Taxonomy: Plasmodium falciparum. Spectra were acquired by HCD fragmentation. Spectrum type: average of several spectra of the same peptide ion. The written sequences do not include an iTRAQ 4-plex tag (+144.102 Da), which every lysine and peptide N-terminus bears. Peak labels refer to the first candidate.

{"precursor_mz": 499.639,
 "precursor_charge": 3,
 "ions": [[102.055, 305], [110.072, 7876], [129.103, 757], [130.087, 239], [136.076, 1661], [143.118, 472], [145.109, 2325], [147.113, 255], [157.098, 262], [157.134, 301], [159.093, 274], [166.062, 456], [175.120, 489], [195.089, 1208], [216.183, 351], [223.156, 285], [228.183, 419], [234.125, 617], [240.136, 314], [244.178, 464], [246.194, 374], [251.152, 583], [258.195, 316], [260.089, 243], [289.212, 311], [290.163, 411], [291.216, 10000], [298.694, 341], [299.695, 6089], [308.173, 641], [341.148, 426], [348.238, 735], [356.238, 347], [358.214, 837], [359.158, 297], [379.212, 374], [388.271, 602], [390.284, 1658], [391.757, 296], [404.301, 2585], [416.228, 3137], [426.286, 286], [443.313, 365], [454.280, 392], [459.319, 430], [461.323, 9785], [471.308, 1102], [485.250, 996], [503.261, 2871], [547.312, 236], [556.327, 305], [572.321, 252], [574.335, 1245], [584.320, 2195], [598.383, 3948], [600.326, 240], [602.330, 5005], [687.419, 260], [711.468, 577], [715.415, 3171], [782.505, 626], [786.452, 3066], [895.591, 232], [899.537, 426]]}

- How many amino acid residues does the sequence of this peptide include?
  Peptide length = 12 residues.

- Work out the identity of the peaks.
  y(1)+ +K 291.216 | y(2)+ +I 404.301 | y(3)+ +G 461.323 | y(4)+ +H 598.383 | y(4)++ 299.695 | y(5)+ +I 711.468 | y(5)++ 356.238 | y(6)+ +A 782.505 | y(6)++ 391.757 | y(7)+ +I 895.591 | b(1)+ +V 244.178 | b(3)+ +GD 416.228 | b(4)+ +S 503.261 | b(5)+ +V 602.330 | b(6)+ +I 715.415 | b(7)+ +A 786.452 | b(8)+ +I 899.537 | b(10)++ +HG 547.312 | y(3)-H2O+ 443.313 | b(4)-H2O+ 485.250 | b(5)-H2O+ 584.320 | a(1)+ 216.183 | a(5)+ 574.335 | a(6)+ 687.419 | internal HG 195.089 | internal IH-CO 223.156 | internal IH 251.152 | internal GDS 260.089 | internal IHG 308.173 | internal GDSV 359.158 | internal AIHG 379.212 | Imm-H 110.072 | intact tag 145.109

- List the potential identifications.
  VGDSVIAIHGIK (0.99)

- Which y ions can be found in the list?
  y1, y2, y3, y4, y5, y6 and y7.

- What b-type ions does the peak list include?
  b1, b3, b4, b5, b6, b7, b8 and b10.

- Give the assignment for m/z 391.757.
  The ion observed at m/z 391.757 is y(6)++. It represents the last 6 residues (AIHGIK), charge 2+.